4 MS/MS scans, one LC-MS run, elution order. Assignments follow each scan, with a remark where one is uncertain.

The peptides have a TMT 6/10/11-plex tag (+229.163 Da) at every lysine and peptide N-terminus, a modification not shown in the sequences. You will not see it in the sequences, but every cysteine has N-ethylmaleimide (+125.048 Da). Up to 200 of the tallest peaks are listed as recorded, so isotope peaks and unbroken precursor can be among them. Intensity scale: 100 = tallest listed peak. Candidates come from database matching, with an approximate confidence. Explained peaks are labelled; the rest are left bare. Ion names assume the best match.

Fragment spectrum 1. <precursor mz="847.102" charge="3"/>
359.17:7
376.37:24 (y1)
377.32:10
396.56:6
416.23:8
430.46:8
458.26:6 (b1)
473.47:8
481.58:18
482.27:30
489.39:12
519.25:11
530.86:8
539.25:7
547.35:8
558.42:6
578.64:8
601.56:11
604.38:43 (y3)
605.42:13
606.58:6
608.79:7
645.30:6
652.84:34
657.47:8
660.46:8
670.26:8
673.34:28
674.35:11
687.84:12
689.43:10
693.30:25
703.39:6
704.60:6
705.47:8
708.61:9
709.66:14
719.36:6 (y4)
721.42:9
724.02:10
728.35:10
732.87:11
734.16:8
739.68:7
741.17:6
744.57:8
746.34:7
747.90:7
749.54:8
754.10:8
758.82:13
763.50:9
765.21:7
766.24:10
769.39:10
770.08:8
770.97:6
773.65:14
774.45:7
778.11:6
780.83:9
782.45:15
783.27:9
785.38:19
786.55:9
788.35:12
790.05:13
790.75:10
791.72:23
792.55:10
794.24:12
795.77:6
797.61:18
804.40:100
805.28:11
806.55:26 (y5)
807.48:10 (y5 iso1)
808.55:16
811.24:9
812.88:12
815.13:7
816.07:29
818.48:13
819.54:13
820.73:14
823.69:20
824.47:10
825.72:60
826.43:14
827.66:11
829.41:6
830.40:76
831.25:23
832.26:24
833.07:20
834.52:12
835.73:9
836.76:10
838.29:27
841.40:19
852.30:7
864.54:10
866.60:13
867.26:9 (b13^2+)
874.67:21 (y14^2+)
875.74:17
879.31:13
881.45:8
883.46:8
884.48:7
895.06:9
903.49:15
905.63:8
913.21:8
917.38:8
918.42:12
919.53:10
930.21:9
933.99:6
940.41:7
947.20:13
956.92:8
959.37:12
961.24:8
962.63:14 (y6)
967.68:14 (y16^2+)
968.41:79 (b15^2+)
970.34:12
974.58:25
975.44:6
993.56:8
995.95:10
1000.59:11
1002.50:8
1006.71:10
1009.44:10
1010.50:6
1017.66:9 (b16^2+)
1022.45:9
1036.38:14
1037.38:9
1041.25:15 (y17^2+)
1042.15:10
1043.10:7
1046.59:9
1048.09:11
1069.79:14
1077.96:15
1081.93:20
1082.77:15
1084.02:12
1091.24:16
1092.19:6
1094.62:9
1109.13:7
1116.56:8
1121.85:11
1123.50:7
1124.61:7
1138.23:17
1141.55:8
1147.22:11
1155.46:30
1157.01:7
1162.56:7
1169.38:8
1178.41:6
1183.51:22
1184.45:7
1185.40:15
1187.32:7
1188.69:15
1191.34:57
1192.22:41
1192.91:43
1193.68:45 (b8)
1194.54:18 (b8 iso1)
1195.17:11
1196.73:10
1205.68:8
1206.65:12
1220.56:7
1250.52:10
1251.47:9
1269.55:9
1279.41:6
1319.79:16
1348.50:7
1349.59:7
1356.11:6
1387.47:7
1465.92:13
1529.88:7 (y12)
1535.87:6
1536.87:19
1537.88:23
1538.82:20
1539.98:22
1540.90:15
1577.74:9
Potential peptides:
* CFSVSMLAGPNDRSDVEK with an M+1 precursor [99%]

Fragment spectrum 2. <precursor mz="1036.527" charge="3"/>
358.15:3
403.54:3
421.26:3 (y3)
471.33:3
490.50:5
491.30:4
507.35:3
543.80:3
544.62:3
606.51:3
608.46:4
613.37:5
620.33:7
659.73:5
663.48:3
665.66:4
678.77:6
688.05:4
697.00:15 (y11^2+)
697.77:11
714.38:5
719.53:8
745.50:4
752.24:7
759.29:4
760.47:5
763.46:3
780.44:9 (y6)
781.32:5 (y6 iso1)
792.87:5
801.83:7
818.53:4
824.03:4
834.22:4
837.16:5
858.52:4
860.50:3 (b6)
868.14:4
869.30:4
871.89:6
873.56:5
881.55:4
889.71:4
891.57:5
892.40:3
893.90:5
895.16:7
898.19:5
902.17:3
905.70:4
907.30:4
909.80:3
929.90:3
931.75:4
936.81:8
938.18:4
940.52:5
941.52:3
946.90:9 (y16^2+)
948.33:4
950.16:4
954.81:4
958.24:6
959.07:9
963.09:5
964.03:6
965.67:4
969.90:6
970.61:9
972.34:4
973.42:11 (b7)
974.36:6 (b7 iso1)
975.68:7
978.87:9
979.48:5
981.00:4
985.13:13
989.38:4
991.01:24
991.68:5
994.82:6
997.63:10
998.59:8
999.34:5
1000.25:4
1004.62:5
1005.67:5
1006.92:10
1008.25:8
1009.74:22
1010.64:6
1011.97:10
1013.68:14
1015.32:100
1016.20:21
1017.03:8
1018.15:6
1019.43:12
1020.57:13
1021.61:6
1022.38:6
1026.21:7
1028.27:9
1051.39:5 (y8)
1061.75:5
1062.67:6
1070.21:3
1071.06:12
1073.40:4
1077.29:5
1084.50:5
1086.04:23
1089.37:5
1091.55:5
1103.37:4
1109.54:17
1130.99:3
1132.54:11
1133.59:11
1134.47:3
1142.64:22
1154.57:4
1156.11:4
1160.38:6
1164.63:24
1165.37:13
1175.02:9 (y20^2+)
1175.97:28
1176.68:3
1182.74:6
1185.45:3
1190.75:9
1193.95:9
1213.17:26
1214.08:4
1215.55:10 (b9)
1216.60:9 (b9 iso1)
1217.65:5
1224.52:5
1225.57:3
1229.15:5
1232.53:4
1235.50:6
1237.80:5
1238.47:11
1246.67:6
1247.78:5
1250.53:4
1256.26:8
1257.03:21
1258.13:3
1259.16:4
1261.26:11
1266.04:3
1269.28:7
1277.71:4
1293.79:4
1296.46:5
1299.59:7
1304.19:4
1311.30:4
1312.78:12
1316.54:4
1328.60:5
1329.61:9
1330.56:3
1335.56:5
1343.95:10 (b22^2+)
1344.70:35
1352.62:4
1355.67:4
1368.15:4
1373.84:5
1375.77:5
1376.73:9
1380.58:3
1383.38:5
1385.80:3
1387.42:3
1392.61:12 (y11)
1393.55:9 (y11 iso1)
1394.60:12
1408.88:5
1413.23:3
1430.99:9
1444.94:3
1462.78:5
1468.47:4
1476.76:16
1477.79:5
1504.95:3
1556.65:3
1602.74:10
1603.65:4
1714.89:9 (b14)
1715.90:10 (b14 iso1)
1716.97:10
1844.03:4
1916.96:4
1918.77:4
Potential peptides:
* IFPGDTILETGEVIPPM(+15.99)RDFPDQHH with an M+1 precursor [25%]
* IFPGDTILETGEVIP(+15.99)PMRDFPDQHH with an M+1 precursor [10%]
* IFPGDTILETGEVIPP(+15.99)MRDFPDQHH with an M+1 precursor [10%]
Positional isomers that this scan does not fully resolve.

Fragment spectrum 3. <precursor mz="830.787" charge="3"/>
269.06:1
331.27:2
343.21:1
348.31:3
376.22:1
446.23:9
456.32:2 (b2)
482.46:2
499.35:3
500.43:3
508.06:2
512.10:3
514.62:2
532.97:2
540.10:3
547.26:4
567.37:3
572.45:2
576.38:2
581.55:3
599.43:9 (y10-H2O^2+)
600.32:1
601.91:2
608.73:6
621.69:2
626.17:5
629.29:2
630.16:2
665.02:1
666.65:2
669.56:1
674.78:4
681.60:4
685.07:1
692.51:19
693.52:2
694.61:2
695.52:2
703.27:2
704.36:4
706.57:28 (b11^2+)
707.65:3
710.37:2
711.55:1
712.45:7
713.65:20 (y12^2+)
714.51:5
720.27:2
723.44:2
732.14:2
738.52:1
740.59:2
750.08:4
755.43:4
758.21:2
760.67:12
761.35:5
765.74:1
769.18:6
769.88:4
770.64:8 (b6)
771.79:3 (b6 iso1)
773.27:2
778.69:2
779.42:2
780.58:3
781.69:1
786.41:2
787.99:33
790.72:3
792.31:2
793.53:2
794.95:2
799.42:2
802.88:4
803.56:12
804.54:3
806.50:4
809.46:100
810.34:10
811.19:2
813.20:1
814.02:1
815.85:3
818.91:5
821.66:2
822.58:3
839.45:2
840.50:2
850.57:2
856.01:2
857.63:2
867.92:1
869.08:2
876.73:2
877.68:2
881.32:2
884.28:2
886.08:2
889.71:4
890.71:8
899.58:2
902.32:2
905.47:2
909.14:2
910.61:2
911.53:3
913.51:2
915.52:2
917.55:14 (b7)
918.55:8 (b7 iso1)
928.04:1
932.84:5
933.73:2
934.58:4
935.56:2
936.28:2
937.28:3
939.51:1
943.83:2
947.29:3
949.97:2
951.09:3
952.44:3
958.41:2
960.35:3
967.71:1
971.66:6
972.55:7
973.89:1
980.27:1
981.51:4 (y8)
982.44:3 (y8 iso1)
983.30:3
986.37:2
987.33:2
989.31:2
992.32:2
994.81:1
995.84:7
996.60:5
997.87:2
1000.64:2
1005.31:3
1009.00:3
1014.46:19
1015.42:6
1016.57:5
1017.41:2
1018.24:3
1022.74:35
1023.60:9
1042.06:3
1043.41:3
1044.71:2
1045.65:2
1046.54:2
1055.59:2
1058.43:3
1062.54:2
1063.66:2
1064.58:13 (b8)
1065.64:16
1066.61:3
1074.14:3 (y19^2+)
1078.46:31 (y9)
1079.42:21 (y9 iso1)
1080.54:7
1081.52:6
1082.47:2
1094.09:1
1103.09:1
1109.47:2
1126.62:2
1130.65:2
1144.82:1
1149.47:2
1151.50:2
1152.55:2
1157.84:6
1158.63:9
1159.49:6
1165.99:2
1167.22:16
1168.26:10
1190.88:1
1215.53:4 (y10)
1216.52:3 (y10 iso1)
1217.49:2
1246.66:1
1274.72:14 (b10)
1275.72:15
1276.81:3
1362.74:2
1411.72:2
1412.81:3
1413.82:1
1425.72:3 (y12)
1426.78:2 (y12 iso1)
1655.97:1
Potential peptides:
* LLGLSGFFPLHPMM(+15.99)ITNAER with an M+1 precursor [45%]
* LLGLSGFFPLHPM(+15.99)MITNAER with an M+1 precursor [40%]
* LLGLSGFFPLHPM(+15.99)MITN(+0.98)AER [10%]

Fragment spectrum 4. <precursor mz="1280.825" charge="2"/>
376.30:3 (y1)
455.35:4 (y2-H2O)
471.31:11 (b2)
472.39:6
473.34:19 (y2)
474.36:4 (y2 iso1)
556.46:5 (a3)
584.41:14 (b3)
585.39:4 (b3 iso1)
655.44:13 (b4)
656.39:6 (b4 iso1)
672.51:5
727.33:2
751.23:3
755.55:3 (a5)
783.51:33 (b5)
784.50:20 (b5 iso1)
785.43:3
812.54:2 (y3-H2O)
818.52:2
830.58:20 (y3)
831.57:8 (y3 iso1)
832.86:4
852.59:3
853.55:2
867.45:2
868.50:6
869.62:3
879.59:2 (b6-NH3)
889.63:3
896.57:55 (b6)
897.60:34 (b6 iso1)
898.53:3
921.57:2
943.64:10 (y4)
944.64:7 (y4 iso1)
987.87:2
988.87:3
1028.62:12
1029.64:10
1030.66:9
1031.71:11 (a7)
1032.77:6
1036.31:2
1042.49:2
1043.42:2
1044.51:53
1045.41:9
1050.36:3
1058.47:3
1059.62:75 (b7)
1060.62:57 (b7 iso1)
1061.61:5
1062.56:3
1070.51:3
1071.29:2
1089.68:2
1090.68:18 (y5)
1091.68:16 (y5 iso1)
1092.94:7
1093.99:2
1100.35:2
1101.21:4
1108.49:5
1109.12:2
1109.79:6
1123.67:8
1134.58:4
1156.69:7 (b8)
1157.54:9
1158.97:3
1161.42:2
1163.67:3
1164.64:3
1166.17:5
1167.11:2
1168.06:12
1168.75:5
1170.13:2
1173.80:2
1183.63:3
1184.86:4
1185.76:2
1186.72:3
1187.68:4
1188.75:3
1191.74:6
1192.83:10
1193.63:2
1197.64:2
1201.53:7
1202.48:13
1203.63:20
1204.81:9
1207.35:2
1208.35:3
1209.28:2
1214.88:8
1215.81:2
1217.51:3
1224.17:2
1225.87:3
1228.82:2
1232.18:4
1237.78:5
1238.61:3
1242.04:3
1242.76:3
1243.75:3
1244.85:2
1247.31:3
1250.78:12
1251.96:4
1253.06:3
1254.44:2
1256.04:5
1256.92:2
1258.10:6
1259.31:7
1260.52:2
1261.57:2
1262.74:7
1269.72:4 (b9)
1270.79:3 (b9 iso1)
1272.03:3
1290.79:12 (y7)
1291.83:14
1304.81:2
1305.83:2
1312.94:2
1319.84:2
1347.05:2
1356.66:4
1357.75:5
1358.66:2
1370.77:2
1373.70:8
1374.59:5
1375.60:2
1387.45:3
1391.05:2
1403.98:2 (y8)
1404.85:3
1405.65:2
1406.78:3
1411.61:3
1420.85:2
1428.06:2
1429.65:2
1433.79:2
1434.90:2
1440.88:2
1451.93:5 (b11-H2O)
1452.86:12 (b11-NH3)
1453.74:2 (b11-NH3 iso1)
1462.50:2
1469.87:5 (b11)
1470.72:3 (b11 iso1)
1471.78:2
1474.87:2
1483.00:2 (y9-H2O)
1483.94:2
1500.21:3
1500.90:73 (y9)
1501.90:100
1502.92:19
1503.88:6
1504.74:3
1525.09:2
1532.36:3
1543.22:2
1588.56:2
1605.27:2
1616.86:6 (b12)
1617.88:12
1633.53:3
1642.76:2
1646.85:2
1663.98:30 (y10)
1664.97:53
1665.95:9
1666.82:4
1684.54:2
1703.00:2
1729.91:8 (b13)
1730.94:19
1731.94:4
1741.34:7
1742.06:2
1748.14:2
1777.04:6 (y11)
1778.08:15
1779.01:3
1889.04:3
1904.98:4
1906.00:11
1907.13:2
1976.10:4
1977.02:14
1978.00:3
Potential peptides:
* LQIAQLYPISIFIKPK with an M+1 precursor [99%]

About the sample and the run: Sample: Mus musculus. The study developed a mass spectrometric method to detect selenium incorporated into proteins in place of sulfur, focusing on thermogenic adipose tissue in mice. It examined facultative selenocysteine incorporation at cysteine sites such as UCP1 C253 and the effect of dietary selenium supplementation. Digestion of the proteins employed trypsin. Instrument = LTQ Orbitrap Velos; fragmentation = CID. Fragment tolerance: 0.5 m/z.